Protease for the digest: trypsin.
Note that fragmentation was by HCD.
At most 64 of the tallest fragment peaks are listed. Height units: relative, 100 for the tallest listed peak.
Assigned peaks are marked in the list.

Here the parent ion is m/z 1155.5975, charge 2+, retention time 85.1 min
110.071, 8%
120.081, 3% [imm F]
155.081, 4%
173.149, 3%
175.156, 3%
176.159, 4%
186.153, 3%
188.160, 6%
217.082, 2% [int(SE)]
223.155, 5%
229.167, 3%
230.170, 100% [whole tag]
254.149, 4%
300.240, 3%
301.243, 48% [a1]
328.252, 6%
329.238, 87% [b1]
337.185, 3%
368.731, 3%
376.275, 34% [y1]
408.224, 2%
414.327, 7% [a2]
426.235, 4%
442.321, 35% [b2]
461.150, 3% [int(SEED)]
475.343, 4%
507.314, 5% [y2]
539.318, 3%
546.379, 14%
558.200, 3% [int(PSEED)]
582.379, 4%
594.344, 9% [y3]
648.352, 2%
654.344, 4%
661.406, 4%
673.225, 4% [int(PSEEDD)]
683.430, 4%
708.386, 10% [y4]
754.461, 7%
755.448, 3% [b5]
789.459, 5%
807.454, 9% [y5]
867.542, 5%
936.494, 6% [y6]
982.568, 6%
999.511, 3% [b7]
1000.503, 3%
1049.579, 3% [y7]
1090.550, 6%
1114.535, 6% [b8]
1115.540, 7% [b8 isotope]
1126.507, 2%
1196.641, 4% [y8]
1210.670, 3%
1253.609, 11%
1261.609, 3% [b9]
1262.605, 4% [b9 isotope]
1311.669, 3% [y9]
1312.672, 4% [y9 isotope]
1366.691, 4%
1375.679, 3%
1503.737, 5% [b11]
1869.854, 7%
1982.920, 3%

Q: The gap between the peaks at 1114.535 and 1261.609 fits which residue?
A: Delta = 147.074; match: phenylalanine (F) (residue mass 147.068).

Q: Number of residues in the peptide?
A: 16 amino acid residues.

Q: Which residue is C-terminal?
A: Residue: lysine (K).

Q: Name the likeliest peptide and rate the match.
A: [+229.1629]-VLPSEEDDFLEVNSMK[+229.1629] 99%